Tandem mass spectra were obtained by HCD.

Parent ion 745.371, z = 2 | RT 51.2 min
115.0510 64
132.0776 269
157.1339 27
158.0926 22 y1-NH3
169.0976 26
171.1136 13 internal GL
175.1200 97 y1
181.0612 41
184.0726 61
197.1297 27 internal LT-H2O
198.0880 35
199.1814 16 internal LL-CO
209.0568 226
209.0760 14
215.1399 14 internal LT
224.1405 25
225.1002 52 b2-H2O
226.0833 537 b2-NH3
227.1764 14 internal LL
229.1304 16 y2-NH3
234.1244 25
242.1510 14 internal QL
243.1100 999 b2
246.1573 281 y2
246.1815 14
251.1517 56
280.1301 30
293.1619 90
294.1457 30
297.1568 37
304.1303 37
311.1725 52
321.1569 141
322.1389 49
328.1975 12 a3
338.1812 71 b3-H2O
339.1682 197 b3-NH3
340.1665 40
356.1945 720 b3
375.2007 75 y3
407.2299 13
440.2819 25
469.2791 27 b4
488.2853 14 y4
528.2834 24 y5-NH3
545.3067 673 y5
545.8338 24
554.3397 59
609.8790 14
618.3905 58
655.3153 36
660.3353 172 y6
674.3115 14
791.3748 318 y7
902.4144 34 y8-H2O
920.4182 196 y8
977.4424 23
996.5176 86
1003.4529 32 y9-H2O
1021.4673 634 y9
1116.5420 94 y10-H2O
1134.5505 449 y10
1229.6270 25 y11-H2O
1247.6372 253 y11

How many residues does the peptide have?
A total of 13 residues.

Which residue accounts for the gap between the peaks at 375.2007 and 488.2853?
Here the gap is 113.0846, a match for leucine or isoleucine (L/I) with its residue mass of 113.0841.

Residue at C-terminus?
Arginine (R).

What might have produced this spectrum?
NQLLTEMDGLEAR, probability 99%

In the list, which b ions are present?
b2, b3 and b4.

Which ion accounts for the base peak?
The signal at m/z 243.1100 corresponds to b2, namely the first 2 residues (NQ), charge 1+.

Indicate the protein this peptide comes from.
Nuclear valosin-containing protein-like (NVL, O15381), residues 703 to 715.